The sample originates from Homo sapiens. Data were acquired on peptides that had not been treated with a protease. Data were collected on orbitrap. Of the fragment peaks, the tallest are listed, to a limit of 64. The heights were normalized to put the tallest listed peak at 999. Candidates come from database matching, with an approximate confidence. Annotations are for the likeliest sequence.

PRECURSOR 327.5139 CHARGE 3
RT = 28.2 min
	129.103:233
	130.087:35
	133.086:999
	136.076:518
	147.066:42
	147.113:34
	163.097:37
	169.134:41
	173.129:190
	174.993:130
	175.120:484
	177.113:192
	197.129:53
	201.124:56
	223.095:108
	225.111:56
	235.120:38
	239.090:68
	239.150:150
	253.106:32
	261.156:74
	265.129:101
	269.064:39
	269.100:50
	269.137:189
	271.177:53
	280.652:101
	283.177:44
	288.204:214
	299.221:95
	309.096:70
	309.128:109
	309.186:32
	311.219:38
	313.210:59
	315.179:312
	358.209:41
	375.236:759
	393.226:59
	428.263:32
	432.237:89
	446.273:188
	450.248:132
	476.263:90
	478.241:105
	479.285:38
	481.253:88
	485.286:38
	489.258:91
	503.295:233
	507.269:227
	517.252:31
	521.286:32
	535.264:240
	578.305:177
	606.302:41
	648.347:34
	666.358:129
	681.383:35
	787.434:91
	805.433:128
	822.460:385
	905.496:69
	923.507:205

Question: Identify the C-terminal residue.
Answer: Arginine, symbol R.

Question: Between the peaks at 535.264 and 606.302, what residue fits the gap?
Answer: Taking the difference yields 71.038, in agreement with alanine (A), residue mass 71.037.

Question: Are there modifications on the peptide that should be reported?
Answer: No, there is none to report.

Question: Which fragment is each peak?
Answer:
136.076  immonium Y
173.129  internal SL-CO
175.120  y1
201.124  internal SL
271.177  y2-NH3
288.204  y2
315.179  b3
358.209  y3-NH3
375.236  y3
428.263  y4-H2O
446.273  y4
450.248  a4
478.241  b4
485.286  y5-H2O
503.295  y5
507.269  a5
517.252  b5-H2O
535.264  b5
578.305  a6
606.302  b6
648.347  y6-H2O
666.358  y6
805.433  y7-NH3
822.460  y7
905.496  y8-H2O
923.507  y8

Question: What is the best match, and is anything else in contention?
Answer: {"GTRYGASLR": "high"}